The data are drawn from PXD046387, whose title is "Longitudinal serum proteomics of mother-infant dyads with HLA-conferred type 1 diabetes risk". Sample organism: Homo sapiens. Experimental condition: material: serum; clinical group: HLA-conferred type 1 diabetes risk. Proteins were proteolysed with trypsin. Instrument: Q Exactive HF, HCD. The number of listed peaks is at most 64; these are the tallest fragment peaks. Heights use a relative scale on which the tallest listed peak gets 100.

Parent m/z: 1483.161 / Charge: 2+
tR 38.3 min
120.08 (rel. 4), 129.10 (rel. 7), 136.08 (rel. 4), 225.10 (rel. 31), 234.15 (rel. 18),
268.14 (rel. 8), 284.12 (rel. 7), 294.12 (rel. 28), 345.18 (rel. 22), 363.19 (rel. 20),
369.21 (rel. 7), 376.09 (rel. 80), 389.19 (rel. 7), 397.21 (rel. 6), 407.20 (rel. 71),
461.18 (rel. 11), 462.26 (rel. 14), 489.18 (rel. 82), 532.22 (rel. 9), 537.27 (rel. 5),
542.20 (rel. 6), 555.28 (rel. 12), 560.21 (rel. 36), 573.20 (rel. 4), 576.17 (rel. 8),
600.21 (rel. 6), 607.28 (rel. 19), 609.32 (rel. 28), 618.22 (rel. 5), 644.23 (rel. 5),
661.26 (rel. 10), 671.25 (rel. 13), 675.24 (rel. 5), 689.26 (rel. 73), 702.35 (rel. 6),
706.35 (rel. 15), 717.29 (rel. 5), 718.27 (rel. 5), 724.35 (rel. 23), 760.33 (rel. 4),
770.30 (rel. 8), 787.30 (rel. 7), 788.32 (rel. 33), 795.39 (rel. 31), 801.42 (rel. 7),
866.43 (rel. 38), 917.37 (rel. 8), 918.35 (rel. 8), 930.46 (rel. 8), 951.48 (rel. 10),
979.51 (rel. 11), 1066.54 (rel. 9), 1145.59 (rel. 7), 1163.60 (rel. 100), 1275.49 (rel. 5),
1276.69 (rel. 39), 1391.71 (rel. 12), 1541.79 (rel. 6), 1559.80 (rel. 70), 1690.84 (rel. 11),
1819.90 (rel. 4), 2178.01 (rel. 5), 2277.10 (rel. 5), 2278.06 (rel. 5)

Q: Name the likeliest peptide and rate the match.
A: SHC(+47.98)IAEVENDEMPADLPSLAADFVESK (high)

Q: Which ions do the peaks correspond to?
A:
immonium F: 120.08
y1-H2O: 129.10
b2: 225.10
y2: 234.15
int. PAD: 284.12
y3-H2O: 345.18
y3: 363.19
int. PSLA: 369.21
b3: 376.09
a4: 461.18
y4: 462.26
b4: 489.18
a5: 532.22
b5-H2O: 542.20
int. PSLAAD: 555.28
b5: 560.21
y5: 609.32
a6: 661.26
b6-H2O: 671.25
b6: 689.26
y6: 724.35
a7: 760.33
b7: 788.32
y7: 795.39
y8: 866.43
b8: 917.37
y9: 979.51
y10: 1066.54
y11-H2O: 1145.59
y11: 1163.60
b11: 1275.49
y12: 1276.69
y13: 1391.71
y15-H2O: 1541.79
y15: 1559.80
y16: 1690.84